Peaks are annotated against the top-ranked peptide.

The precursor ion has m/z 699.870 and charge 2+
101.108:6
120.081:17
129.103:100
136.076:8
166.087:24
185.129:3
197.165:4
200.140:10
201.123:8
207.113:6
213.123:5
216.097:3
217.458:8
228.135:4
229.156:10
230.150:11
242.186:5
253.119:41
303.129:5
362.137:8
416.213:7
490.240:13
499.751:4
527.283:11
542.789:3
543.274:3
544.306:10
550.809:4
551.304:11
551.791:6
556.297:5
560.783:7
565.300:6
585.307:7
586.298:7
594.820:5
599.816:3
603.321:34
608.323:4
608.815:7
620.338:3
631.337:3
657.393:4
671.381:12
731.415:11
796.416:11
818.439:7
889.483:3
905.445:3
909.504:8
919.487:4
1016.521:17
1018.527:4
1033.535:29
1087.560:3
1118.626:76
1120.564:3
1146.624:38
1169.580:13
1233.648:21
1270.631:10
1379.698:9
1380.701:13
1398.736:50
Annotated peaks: 166.087 is y1+; 253.119 is y2+; 796.416 is y7+; 909.504 is y8+; 1169.580 is y10+; 585.307 is y10++; 1270.631 is y11+; 230.150 is b2+; 490.240 is b4+; 603.321 is b5+; 731.415 is b6+; 818.439 is b7+; 919.487 is b8+; 1033.535 is b9+; 1146.624 is b10+; 1233.648 is b11+; 213.123 is b2-NH3+; 586.298 is b5-NH3+; 1016.521 is b9-NH3+; 565.300 is b10-NH3++; 608.323 is b11-H2O++; 608.815 is b11-NH3++; 101.108 is a1+; 1118.626 is a10+; 1398.736 is p+; 200.140 is int NI-CO; 201.123 is int IS; 216.097 is int TN; 228.135 is int NI; 242.186 is int LK; 303.129 is int STN; 362.137 is int TME; 416.213 is int STNI; 120.081 is F immonium
What it could be:
#1 KTMELKSTNISF, confident, 99%
Modified residues: none
Backbone bonds with an ion: 10 of 11
Source protein: PRELI domain containing protein 3B (PRELID3B, Q9Y3B1)
Location: 89-100

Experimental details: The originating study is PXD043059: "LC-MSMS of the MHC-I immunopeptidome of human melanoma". Organism(s): Homo sapiens. Experimental condition: extract: MHC class I immunoprecipitated peptides. Digestion protocol: none (no protease). What were the spectra measured on? orbitrap.